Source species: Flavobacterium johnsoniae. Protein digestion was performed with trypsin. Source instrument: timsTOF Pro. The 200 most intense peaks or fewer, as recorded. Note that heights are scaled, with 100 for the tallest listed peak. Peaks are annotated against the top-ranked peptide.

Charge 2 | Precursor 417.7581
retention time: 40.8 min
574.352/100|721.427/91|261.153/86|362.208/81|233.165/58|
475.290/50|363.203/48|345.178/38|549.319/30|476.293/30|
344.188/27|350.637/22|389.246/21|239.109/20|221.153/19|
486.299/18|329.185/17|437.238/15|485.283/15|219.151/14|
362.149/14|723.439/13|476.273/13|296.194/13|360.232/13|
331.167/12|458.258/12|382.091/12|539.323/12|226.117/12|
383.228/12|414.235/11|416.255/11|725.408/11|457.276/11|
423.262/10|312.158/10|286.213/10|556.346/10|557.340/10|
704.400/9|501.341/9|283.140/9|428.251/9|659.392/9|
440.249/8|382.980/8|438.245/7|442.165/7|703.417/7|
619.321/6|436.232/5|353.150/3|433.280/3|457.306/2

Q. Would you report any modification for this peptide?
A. No modification to report.

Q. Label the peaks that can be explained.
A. 261.153 = y2, 362.208 = y3, 475.290 = y4, 721.427 = y6, 360.232 = b3, 574.352 = b5, 344.188 = y3-H2O, 345.178 = y3-NH3, 457.276 = y4-H2O, 458.258 = y4-NH3, 557.340 = y5-NH3, 703.417 = y6-H2O, 704.400 = y6-NH3, 556.346 = b5-H2O, 233.165 = a2, 329.185 = ITN internal, 428.251 = VITN internal, 476.293 = y4 iso1

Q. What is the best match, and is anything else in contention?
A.
#1 IFVITNK (98%)

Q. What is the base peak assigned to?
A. The peak at m/z 574.352 is b5: the first 5 residues (IFVIT), charge 1+.